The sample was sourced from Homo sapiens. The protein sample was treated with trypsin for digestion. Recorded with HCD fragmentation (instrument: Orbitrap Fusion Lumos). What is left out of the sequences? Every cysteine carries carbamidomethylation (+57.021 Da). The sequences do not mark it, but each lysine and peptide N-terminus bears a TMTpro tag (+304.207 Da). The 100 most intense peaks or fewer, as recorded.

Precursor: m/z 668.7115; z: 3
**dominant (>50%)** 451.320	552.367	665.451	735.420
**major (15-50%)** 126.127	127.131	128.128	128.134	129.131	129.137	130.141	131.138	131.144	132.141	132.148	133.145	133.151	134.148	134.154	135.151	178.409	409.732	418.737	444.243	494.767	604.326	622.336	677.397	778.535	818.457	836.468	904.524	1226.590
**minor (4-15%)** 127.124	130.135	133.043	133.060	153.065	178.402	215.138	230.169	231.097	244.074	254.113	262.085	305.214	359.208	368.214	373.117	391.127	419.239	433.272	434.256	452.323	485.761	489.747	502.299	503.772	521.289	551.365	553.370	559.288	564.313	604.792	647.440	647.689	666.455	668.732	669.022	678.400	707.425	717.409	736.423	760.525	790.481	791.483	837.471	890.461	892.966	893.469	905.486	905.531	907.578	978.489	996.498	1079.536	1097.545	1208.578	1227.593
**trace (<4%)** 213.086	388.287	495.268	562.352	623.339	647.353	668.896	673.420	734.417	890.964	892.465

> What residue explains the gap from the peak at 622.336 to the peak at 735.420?
The gap is 113.084, which matches leucine or isoleucine (L/I), residue mass 113.084.

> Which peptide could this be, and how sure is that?
ESTLTCTEILTK [0.99]

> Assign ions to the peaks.
y2 552.367
b4 735.420
y3 665.451
y1 451.320
b5 836.468
b3 622.336
b8 1226.590
reporter 132.148
reporter 131.144
reporter 133.145
reporter 133.151
reporter 134.154
reporter 130.141
reporter 127.131
reporter 132.141
reporter 128.134
y4 778.535
reporter 129.137
b5-H2O 818.457
reporter 126.127
reporter 134.148
reporter 128.128
reporter 129.131
reporter 131.138
reporter 135.151
b3-H2O 604.326
reporter 127.124
reporter 130.135
b6 996.498
b4 M+1 736.423
b8 M+1 1227.593
y2 M+1 553.370
int TE 231.097
y3 M+1 666.455
y3-H2O 647.440
tag ion 305.214
b7-H2O 1079.536
b5 M+1 837.471
b1 434.256
int TL 215.138
b4-H2O 717.409
b7 1097.545
int TC 262.085
imm(C(cam)) 133.043
int CTE-H2O 373.117
y1 M+1 452.323
a4 707.425
b8-H2O 1208.578
b2 521.289
y5 907.578
int TC-H2O 244.074
int CTE 391.127
b6-H2O 978.489
y4-H2O 760.525
b3 M+1 623.339
int TE-H2O 213.086

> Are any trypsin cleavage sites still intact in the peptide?
The peptide contains none.

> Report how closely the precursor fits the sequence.
The calculated m/z comes out at 668.7108, for an error of +1.0 ppm.